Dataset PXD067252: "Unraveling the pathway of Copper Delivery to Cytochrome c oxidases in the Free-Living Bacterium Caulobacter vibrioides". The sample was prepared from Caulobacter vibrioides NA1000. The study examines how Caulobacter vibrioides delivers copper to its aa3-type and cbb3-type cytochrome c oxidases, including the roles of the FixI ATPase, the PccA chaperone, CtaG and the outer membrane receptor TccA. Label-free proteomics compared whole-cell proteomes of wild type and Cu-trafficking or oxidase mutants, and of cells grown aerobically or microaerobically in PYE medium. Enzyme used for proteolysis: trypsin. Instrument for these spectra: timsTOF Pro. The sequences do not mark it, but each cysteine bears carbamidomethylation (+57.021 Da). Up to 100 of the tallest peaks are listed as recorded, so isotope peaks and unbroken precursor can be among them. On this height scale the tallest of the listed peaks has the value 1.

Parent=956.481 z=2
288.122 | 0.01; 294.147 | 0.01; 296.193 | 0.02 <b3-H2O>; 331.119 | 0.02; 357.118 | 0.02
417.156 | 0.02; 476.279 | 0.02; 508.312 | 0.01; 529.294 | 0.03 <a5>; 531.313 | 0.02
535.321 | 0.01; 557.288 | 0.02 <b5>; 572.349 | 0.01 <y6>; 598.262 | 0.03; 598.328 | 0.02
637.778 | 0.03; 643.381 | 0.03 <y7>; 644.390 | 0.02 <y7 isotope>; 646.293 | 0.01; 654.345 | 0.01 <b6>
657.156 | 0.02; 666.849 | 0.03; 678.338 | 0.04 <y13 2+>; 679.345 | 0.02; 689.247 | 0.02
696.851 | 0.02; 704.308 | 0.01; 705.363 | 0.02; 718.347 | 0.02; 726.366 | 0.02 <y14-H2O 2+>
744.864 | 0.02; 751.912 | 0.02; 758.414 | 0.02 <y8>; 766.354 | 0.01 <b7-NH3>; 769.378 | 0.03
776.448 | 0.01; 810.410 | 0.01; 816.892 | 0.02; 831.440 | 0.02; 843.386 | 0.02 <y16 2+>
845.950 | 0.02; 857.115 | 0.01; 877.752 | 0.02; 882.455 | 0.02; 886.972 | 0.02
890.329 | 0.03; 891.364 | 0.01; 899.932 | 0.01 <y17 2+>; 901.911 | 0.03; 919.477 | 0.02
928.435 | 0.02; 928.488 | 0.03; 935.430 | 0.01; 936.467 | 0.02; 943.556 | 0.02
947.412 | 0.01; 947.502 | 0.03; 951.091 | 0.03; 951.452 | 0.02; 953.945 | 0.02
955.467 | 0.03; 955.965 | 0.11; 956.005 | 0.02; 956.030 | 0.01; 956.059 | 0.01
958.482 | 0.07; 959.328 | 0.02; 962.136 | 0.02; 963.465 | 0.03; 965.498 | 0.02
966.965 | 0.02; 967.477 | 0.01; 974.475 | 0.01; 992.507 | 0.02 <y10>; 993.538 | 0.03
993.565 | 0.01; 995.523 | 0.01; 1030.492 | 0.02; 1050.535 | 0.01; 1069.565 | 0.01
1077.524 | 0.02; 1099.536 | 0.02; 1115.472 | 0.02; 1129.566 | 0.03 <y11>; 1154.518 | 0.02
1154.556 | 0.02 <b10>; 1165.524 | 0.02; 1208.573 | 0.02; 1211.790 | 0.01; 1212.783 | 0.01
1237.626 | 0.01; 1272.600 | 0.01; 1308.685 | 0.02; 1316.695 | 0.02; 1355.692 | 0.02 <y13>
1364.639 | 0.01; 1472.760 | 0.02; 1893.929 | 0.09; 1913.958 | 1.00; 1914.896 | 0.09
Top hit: LLSENPEHYADAAVAGVR
Estimated confidence: 90%
Alternatives: none found
PTMs: none
Formula: C83H130N24O28
Theoretical neutral mass: 1910.9486 Da
Share of listed intensity explained: 11%
Bonds covered: 9 of 17
Species: Caulobacter vibrioides
Residues whose order the peaks leave open: S3-N5, Y9-A10, A13-R18